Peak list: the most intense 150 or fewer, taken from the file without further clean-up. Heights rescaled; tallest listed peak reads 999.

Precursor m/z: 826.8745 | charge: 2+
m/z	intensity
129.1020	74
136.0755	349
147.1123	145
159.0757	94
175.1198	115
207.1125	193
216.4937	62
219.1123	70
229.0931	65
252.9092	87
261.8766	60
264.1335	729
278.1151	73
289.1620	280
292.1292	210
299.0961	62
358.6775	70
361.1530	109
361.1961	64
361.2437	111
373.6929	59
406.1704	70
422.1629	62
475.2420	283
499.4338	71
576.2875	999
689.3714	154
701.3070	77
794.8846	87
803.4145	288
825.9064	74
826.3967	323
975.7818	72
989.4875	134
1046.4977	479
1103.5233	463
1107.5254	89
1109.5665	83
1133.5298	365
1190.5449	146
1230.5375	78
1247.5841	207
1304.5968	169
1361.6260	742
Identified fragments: none made
Best match: not identified

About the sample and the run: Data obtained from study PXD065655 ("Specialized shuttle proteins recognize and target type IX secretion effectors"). Sample origin: Flavobacterium johnsoniae. Sample conditions: strain: CJ1827 (streptomycin-resistant derivative of ATCC 17061); material: cell lysate; medium: Casitone Yeast Extract (CYE); extract: anti-GFP co-immunoprecipitation after DSSO cross-linking. The protein sample was treated with trypsin for digestion. Acquisition was done on Q Exactive Plus. Note that fragments of known charge are reported as if singly charged.